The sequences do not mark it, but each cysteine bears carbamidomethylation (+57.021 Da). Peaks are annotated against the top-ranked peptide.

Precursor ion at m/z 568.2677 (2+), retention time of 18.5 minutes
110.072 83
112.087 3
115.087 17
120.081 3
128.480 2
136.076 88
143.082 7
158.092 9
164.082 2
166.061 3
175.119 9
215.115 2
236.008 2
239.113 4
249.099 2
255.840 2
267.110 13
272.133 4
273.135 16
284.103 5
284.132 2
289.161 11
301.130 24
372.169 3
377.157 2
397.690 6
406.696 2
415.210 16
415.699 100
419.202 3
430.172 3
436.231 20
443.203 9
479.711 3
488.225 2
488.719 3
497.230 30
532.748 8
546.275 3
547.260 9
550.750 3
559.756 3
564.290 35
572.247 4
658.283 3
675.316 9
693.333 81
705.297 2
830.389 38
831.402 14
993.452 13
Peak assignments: [(175.119, "y(1)+"), (289.161, "y(3)+"), (436.231, "y(4)+"), (564.290, "y(5)+"), (693.333, "y(6)+"), (830.389, "y(7)+"), (415.699, "y(7)++"), (993.452, "y(8)+"), (497.230, "y(8)++"), (532.748, "y(9)++"), (143.082, "b(2)+"), (443.203, "b(4)+"), (572.247, "b(5)+"), (158.092, "y(1)-NH3+"), (215.115, "y(2)-NH3+"), (272.133, "y(3)-NH3+"), (419.202, "y(4)-NH3+"), (547.260, "y(5)-NH3+"), (675.316, "y(6)-H2O+"), (406.696, "y(7)-H2O++"), (488.225, "y(8)-H2O++"), (488.719, "y(8)-NH3++"), (115.087, "a(2)+"), (415.210, "a(4)+"), (559.756, "parent-NH3++"), (239.113, "internal HE-CO"), (249.099, "internal HE-H2O"), (267.110, "internal HE"), (273.135, "internal YH-CO"), (301.130, "internal YH"), (372.169, "internal AYH"), (430.172, "internal YHE"), (110.072, "imm. H"), (112.087, "imm. R-NH3"), (120.081, "imm. F"), (136.076, "imm. Y")]
Sequences that fit:
1. AAYHEQFGGR 0.99
Mods: none
Formula: C50H70N16O15
Monoisotopic mass: 1134.5207 Da
Precursor mass error: +0.2 ppm
Intensity explained: 93%
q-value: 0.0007
Observed mass: 1134.521 Da

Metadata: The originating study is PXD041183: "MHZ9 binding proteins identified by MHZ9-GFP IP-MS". Sample from Oryza sativa. Sample conditions: material: etiolated seedlings; treatment: ethylene; dose: 10 μL/L; time: 8 h ethylene, 2-day-old seedlings; extract: GFP-Trap immunoprecipitation. Proteins were digested with trypsin. These spectra were measured on Q Exactive.